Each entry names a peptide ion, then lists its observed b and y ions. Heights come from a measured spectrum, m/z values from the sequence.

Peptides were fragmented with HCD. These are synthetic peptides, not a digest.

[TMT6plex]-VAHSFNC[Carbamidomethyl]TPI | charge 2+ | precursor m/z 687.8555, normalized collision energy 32
229.1547	100	y2
329.2386	6	b1
330.2024	8	y3
386.2212	12	b5++
400.2757	12	b2
443.2426	88	b6++
523.2580	34	b7++
537.3347	27	b3
573.7818	10	b8++
622.3082	1	b9++
624.3667	19	b4
771.4351	14	b5
885.4780	22	b6
1045.5087	11	b7
1146.5564	14	b8

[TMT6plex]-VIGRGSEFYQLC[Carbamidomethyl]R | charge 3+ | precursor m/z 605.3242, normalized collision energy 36
175.1190	59	y1
328.2263	24	b4++
329.2386	22	b1
335.1496	15	y2
356.7370	3	b5++
370.1814	2	y5++
400.2530	4	b6++
442.3227	17	b2
443.7156	1	y6++
448.2337	25	y3
464.7743	43	b7++
538.3085	41	b8++
576.2922	38	y4
619.8402	45	b9++
658.3142	2	y10++
683.8694	100	b10++
686.8250	5	y11++
739.3556	49	y5
740.4115	31	b11++
743.3670	25	y12++
820.4268	25	b12++
886.4240	50	y6
928.5413	3	b7
1015.4666	11	y7
1075.6097	4	b8
1102.4987	9	y8
1159.5200	31	y9
1238.6731	6	b9
1366.7317	7	b10

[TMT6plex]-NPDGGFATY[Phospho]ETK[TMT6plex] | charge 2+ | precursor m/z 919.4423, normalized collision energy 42
344.2131	100	b1
376.2757	45	y1
441.2659	10	b2
477.3234	29	y2
556.2928	40	b3
606.3660	14	y3
613.3143	7	b4
670.3358	16	b5
817.4042	11	b6
849.3957	6	y4
888.4413	9	b7
950.4434	8	y5
1021.4805	6	y6
1282.5918	6	y9

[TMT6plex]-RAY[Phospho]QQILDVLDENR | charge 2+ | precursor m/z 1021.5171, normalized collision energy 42
175.1190	63	y1
289.1619	75	y2
386.2713	32	b1
418.2045	100	y3
457.3084	5	b2
533.2314	12	y4
591.8153	8	b7++
646.3155	13	y5
649.3288	54	b8++
745.3839	69	y6
828.3967	6	b4
956.4553	10	b5
973.4949	24	y8
1069.5393	6	b6
1182.6234	6	b7
1297.6503	26	b8

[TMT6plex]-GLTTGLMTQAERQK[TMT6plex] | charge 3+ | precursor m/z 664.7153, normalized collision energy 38
287.1917	31	b1
330.7213	45	y3++
376.2757	80	y1
395.2426	4	y4++
400.2757	35	b2
430.7612	6	y5++
494.7905	10	y6++
501.3234	22	b3
504.3343	47	y2
545.3143	12	y7++
602.3711	18	b4
659.3926	100	b5
695.8873	22	y10++
744.9057	16	b12++
746.4112	27	y11++
772.4766	90	b6
796.9350	39	y12++
808.9350	10	b13++
853.4771	10	y13++
860.5151	12	y5
903.5171	37	b7
988.5737	6	y6
1004.5648	12	b8
1089.6213	12	y7
1203.6605	8	b10
1220.6619	6	y8
1332.7031	6	b11
1390.7675	8	y10

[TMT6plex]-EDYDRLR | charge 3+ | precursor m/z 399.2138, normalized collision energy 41
175.1190	62	y1
222.6557	37	y3++
280.1692	5	y4++
288.2030	33	y2
359.2128	40	b1
361.7008	30	y5++
419.2143	4	y6++
444.3041	3	y3
474.2397	100	b2
637.3031	7	b3
752.3300	13	b4

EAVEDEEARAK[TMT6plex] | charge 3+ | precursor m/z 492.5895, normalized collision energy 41
201.0870	22	b2
302.2106	5	y3++
337.7292	50	y4++
376.2757	32	y1
402.2505	24	y5++
447.3128	40	y2
466.7718	65	y6++
524.2852	67	y7++
588.8065	100	y8++
638.3408	31	y9++
673.8593	6	y10++
1047.5632	3	y7

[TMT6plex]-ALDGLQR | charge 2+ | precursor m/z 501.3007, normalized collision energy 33
175.1190	43	y1
301.2073	13	b1
303.1775	2	y2
414.2914	6	b2
473.2831	100	y4
529.3184	84	b3
586.3398	25	b4
588.3100	4	y5
699.4238	34	b5
701.3940	9	y6
827.4824	19	b6

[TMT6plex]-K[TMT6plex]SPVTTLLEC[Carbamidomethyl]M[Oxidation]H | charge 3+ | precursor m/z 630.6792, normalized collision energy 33
156.0768	100	y1
294.2177	5	b1++
303.1122	8	y2
337.7337	11	b2++
386.2601	1	b3++
435.7943	17	b4++
463.1428	6	y3
486.3181	15	b5++
536.8420	53	b6++
587.4281	5	b1
592.1854	2	y4
593.3840	84	b7++
649.9260	46	b8++
674.4601	3	b2
705.2695	2	y5
714.4473	43	b9++
794.4626	11	b10++
867.9803	3	b11++
870.5813	2	b4
971.6290	2	b5
1072.6766	2	b6
1185.7607	2	b7
1298.8448	1	b8

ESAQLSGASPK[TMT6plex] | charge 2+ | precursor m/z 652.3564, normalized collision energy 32
217.0819	4	b2
288.1190	3	b3
376.2757	12	y1
416.1776	14	b4
473.3285	67	y2
529.2617	7	b5
560.3605	41	y3
616.2937	2	b6
631.3976	16	y4
688.4191	55	y5
744.3522	3	b8
775.4511	100	y6
888.5352	36	y7
1016.5938	2	y8

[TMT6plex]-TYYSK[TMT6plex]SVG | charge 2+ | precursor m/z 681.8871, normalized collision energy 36
331.2179	84	b1
494.2812	73	b2
551.3209	47	b5++
594.8369	71	b6++
619.3976	32	y4
644.3711	38	b7++
657.3445	78	b3
706.4297	78	y5
744.3766	50	b4
869.4930	82	y6
1032.5563	100	y7

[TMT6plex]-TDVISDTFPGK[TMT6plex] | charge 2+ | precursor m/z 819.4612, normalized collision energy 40
331.2179	11	b1
376.2757	23	y1
433.2972	6	y2
446.2448	100	b2
447.2502	7	y6++
530.3500	83	y3
545.3132	36	b3
658.3973	17	b4
677.4184	10	y4
745.4293	6	b5
778.4661	10	y5
860.4563	29	b6
893.4930	3	y6
961.5040	9	b7
980.5250	5	y7
1093.6091	2	y8
1108.5724	3	b8

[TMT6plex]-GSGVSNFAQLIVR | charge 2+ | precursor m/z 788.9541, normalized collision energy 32
175.1190	100	y1
274.1874	16	y2
287.1917	28	b1
374.2237	25	b2
387.2714	11	y3
431.2452	22	b3
500.3555	11	y4
530.3136	50	b4
617.3456	19	b5
628.4141	9	y5
699.4512	20	y6
731.3885	54	b6
846.5196	17	y7
878.4570	35	b7
949.4941	44	b8
960.5625	16	y8
1047.5946	51	y9
1077.5526	58	b9
1146.6630	11	y10
1190.6367	44	b10
1203.6844	26	y11
1290.7164	23	y12
1303.7208	30	b11
1402.7892	36	b12